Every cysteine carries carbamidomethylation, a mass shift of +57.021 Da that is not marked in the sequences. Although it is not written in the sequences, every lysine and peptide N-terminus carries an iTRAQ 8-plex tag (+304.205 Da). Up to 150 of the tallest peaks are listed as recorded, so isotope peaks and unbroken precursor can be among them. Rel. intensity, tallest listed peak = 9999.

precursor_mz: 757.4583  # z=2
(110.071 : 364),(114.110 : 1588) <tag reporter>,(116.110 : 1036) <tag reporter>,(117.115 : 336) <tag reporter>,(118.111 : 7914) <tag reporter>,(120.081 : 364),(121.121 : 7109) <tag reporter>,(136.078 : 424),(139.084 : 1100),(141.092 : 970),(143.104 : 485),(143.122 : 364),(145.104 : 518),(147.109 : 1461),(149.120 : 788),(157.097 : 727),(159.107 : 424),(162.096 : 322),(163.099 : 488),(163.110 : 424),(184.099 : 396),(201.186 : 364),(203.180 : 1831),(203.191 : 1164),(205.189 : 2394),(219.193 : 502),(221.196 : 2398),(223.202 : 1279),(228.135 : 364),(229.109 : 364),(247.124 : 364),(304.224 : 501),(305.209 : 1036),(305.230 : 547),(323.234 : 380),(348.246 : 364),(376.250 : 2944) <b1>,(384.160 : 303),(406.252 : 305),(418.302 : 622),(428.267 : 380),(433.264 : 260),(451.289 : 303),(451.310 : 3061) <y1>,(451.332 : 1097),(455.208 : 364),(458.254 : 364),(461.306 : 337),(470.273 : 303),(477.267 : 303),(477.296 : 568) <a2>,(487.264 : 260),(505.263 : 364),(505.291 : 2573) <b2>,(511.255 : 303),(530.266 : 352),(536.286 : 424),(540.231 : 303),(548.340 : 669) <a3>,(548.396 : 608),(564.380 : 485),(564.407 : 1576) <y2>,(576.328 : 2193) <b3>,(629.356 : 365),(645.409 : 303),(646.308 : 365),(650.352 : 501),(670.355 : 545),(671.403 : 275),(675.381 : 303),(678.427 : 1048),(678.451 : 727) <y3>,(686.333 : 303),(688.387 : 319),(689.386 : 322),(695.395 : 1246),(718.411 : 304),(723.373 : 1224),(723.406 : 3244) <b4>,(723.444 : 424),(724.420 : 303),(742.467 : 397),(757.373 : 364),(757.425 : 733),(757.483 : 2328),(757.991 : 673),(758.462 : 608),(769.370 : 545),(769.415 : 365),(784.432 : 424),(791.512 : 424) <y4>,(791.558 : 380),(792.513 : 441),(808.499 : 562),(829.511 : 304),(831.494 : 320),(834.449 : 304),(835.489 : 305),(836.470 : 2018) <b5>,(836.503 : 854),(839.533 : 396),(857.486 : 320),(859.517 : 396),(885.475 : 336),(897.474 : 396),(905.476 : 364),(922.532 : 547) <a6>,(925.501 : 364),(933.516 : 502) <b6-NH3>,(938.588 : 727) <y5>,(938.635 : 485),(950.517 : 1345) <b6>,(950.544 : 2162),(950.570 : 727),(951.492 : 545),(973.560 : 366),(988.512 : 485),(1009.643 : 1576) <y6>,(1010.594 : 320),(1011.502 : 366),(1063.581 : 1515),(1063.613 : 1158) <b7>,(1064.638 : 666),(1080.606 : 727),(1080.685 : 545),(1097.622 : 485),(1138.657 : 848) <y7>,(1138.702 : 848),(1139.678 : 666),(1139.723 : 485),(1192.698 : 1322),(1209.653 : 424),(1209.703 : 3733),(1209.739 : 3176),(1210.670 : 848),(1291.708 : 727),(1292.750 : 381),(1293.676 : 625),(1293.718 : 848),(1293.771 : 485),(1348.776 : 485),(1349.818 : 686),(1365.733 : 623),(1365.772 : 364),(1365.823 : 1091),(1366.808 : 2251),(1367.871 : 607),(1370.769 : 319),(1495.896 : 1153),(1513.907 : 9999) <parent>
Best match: AEAFINLK
How sure: secure
Close rivals: -
Mods: only the fixed ones | Elemental formula: C56[13C]14H116N16[15N]2O18 | Precursor mass error: -6.9 ppm | Intensity explained: 40% | Bond coverage: 7 of 7 | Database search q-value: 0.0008 | Stretches of unproven order: none

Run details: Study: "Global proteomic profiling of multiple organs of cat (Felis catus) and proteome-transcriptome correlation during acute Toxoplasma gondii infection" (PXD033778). Sample: Felis catus. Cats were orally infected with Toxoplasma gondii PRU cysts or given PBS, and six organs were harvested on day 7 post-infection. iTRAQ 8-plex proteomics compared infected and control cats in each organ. Conditions of this sample: time: 7 days post-infection. Protein cleavage by trypsin. Data were collected on TripleTOF 5600.